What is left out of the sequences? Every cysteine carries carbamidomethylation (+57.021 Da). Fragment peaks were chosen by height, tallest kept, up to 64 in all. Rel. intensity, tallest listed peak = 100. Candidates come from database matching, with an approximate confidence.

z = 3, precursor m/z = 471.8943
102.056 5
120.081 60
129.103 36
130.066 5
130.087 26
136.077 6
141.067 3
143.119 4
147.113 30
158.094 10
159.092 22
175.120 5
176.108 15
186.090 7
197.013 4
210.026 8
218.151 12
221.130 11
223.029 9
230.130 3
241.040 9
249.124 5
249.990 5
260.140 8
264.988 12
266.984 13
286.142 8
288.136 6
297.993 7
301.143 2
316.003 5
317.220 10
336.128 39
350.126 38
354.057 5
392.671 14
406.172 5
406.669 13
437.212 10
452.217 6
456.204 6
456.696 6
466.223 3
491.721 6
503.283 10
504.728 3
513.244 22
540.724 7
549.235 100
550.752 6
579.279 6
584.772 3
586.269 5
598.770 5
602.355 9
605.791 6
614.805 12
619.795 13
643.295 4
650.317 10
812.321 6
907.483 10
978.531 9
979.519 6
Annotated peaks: 147.113 y1 | 218.151 y2 | 317.220 y3 | 503.283 y5 | 602.355 y6 | 579.279 y10++ | 614.805 y11++ | 650.317 y12++ | 186.090 b2 | 812.321 b7 | 129.103 y1-H2O | 130.087 y1-NH3 | 605.791 y11-H2O++ | 158.094 a2 | 466.223 p-NH3+++ | 286.142 VAD internal | 120.081 immonium F
Ranked matches:
#1 NAAFQEIVADVAK + a calcium ion in place of two protons (+37.947 Da) (site open) (fairly confident, 90%)
Neutral mass: 1412.661 Da

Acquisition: Proteins were digested with trypsin. Acquisition was done on Q Exactive.